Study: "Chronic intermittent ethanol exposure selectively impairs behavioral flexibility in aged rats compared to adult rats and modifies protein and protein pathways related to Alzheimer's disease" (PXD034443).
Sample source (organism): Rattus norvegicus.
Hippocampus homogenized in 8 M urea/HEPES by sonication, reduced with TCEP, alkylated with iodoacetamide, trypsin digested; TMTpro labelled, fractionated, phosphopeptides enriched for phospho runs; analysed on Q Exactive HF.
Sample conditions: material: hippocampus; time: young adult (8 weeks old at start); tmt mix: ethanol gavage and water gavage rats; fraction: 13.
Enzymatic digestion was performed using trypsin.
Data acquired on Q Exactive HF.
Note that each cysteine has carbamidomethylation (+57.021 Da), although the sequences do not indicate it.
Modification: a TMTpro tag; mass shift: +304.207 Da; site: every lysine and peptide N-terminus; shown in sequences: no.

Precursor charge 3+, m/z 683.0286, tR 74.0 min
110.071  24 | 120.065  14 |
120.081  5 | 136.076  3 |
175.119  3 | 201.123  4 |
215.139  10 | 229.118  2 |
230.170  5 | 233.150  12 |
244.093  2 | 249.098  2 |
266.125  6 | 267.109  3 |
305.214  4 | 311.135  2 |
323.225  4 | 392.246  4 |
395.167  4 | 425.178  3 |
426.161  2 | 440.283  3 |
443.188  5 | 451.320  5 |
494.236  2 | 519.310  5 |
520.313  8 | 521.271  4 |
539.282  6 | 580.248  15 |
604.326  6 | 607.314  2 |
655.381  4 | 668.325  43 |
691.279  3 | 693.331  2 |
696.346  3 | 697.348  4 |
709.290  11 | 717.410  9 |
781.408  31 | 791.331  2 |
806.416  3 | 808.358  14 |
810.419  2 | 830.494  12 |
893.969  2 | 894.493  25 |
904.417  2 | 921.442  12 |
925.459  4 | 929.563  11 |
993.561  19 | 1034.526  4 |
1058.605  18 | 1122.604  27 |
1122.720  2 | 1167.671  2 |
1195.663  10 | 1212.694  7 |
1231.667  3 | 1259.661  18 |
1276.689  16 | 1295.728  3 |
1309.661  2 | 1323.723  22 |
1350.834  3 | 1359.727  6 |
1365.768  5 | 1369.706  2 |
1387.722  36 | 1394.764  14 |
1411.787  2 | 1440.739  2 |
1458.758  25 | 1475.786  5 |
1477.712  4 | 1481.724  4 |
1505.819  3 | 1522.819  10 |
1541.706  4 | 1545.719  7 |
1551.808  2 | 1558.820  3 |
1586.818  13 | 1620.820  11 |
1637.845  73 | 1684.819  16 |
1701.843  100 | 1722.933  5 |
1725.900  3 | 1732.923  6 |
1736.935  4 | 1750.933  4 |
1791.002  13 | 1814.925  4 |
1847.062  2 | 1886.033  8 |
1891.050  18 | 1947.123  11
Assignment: SM(+15.99)ELLVEHQAQDILT
Confidence in the match: 0.99
PTMs: oxidation on M2; Formula: C82[13C]7H148N20[15N]2O30S; Precursor error: +0.6 ppm; Bonds covered: 14 of 14; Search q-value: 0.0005; Measured neutral mass: 2046.064 Da; Order taken from the database: none
Peak identities: imm H (110.071), y1+ (120.065), internal VE-CO (201.123), y2-H2O+ (215.139), internal VE (229.118), y2+ (233.150), internal QD (244.093), internal EH-H2O (249.098), internal HQ (266.125), internal EH (267.109), intact tag (305.214), b1+ (392.246), internal EHQ (395.167), internal QAQD (443.188), internal VEHQ (494.236), b2-H2O+ (521.271), b2+ (539.282), b3-CH4SO+ (604.326), b3+ (668.325), b4-CH4SO+ (717.410), b4+ (781.408), b5-CH4SO+ (830.494), b5+ (894.493), b6-CH4SO+ (929.563), b6+ (993.561), b7-CH4SO+ (1058.605), b7+ (1122.604), b8-CH4SO+ (1195.663), a8+ (1231.667), b8+ (1259.661), b9-CH4SO+ (1323.723), a9+ (1359.727), b9-H2O+ (1369.706), b9+ (1387.722), b10-CH4SO+ (1394.764), b10-H2O+ (1440.739), b10+ (1458.758), b11-CH4SO+ (1522.819), a11+ (1558.820), b11+ (1586.818), b12-CH4SO+ (1637.845), b12-NH3+ (1684.819), b12+ (1701.843), b13-CH4SO+ (1750.933), b13+ (1814.925)